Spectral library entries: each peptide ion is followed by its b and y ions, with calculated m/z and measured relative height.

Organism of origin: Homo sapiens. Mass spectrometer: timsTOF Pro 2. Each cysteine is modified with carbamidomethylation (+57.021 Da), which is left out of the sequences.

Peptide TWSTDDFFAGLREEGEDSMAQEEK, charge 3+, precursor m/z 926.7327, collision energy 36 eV
288.13	100	b2
375.17	93	b3
533.26	66	y4
591.24	19	b5
853.34	36	b7
854.38	41	y15^2
889.90	38	y16^2
921.40	60	b16^2
963.43	23	y17^2
1036.97	98	y18^2
1094.48	40	y19^2
1151.99	46	y20^2
1202.52	37	y21^2
1241.55	16	b11
1246.03	84	y22^2

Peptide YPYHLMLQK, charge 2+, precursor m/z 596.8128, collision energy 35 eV
519.30	34	y4
561.25	48	b4
632.38	100	y5
674.33	63	b5
769.44	43	y6
805.37	42	b6
918.45	11	b7
932.50	74	y7
1029.56	23	y8

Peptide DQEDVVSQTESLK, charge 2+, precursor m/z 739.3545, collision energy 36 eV
347.23	27	y3
373.14	24	b3
476.27	39	y4
488.16	23	b4
577.32	35	y5
587.23	39	b5
686.30	27	b6
705.38	56	y6
773.33	11	b7
792.41	100	y7
891.48	67	y8
990.55	11	y9
1105.57	6	y10
1234.62	34	y11

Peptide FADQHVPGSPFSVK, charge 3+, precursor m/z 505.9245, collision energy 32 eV
246.18	100	y2
333.21	80	y3
334.14	52	b3
462.20	36	b4
480.28	46	y4
577.33	78	y5
599.26	36	b5
635.80	45	b12^2
664.37	32	y6
698.33	28	b6
721.39	57	y7
818.44	53	y8
917.51	52	y9
939.43	16	b9

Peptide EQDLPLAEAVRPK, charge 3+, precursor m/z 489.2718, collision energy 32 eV
373.14	52	b3
400.27	73	y3
442.27	67	y8^2
486.22	50	b4
499.34	58	y4
570.37	27	y5
699.41	67	y6
770.45	100	y7
883.54	72	y8

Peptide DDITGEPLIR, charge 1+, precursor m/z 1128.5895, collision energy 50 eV
498.34	66	y4
502.21	98	b5
684.40	100	y6
898.54	81	y8
1013.56	63	y9

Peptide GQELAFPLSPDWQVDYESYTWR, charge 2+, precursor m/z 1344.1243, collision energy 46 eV
361.20	23	y2
428.21	32	b4
462.25	26	y3
499.25	25	b5
646.32	100	b6
712.34	42	y5
841.38	16	y6
856.46	10	b8
943.49	21	b9
1004.45	11	y7
1119.47	30	y8
1155.57	4	b11
1218.54	22	y9
1346.60	22	y10
1469.71	15	b13
1532.68	8	y11
1568.77	4	b14

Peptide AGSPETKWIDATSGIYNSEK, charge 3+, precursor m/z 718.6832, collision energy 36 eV
442.19	32	b5
477.23	59	y4
543.27	78	b10^2
592.78	89	y11^2
640.29	58	y5
701.34	100	b14^2
757.88	51	b15^2
856.93	87	y15^2
857.42	48	b8
970.50	47	b9
998.48	34	y9

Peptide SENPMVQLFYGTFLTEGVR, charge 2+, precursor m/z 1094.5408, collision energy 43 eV
460.25	65	y4
561.30	84	y5
658.29	34	b6
674.38	68	y6
786.35	89	b7
899.43	78	b8
979.52	59	y9
1046.50	100	b9
1142.58	38	y10
1289.65	57	y11
1402.74	30	y12